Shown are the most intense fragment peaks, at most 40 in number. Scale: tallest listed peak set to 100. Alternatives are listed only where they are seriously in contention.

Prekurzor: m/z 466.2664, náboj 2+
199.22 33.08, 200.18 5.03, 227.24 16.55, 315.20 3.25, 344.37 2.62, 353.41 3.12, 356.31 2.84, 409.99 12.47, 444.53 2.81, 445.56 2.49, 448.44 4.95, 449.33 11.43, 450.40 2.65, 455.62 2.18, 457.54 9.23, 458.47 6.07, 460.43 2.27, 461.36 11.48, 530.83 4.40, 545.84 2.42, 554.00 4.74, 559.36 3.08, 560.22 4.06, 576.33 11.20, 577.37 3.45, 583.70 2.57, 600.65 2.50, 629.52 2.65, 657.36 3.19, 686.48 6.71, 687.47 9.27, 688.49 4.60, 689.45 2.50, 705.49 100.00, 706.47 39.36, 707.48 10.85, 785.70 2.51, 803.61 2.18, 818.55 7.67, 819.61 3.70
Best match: LIEDWKK
Match confidence: 99%
PTMs: none; Theoretical neutral mass: 930.5175 Da; Matched intensity: 72%; Backbone bonds with an ion: 5 of 6; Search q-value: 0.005; Order not shown by the fragments: none
Fragment matches: 199.22 is a2 | 227.24 is b2 | 356.31 is b3 | 409.99 is y6++ | 457.54 is p-H2O++ | 461.36 is y3 | 559.36 is y4-NH3 | 576.33 is y4 | 577.37 is y4 M+1 | 657.36 is b5 | 687.47 is y5-H2O | 705.49 is y5 | 706.47 is y5 M+1 | 818.55 is y6 | 819.61 is y6 M+1

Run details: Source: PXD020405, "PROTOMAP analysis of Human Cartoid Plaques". Taxonomy: Homo sapiens. 100 µg protein extract separated on 10% SDS-PAGE; each lane cut into 22 bands, in-gel trypsin digestion; label-free LC-MS/MS on LTQ or LTQ Orbitrap Velos. Experimental condition: material: carotid atherosclerotic plaque tissue; clinical group: carotid atherosclerosis; method: SDS-PAGE in-gel tryptic digest, label-free LC-MS/MS; fraction: gel band 6. The digestion used trypsin. The method of fragmentation was CID. Fragment m/z values are accurate only to about 0.5.